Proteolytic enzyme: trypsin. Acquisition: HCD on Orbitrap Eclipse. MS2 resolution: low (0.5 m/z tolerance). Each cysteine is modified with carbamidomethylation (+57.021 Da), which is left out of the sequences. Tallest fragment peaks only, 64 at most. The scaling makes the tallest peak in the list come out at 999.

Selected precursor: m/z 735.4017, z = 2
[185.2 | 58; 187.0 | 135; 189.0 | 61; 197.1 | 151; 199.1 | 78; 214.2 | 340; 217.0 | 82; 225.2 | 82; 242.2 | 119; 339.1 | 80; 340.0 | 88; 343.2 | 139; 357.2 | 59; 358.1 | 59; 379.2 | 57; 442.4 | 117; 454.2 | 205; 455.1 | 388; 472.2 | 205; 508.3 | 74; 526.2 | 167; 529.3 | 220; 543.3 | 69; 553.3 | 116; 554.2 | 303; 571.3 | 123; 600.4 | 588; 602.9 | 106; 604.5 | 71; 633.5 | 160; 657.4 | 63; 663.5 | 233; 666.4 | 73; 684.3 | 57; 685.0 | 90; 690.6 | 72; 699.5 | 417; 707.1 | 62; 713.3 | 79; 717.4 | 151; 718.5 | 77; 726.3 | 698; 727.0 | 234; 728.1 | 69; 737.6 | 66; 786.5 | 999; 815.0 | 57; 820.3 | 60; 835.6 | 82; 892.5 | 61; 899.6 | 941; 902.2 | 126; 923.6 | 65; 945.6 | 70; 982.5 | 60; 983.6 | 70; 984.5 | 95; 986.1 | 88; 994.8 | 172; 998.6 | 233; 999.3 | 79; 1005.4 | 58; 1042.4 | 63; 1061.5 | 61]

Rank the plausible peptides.
QIDDVLSVASVRPA
Certainty: 0.99
Alternative assignments: none

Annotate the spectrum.
  187.0 y2
  214.2 a2
  225.2 b2-NH3
  242.2 b2
  339.1 b3-H2O
  340.0 b3-NH3
  343.2 y3
  357.2 b3
  442.4 y4
  454.2 b4-H2O
  455.1 b4-NH3
  472.2 b4
  529.3 y5
  543.3 a5
  553.3 b5-H2O
  554.2 b5-NH3
  571.3 b5
  600.4 y6
  666.4 b6-H2O
  684.3 b6
  699.5 y7
  726.3 p-H2O++
  786.5 y8
  899.6 y9
  923.6 b9-H2O
  998.6 y10

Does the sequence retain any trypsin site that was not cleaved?
There are none.

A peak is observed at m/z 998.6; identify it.
The ion y10 accounts for m/z 998.6: the last 10 residues (VLSVASVRPA), charge 1+.

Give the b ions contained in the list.
b2, b3, b4, b5 and b6.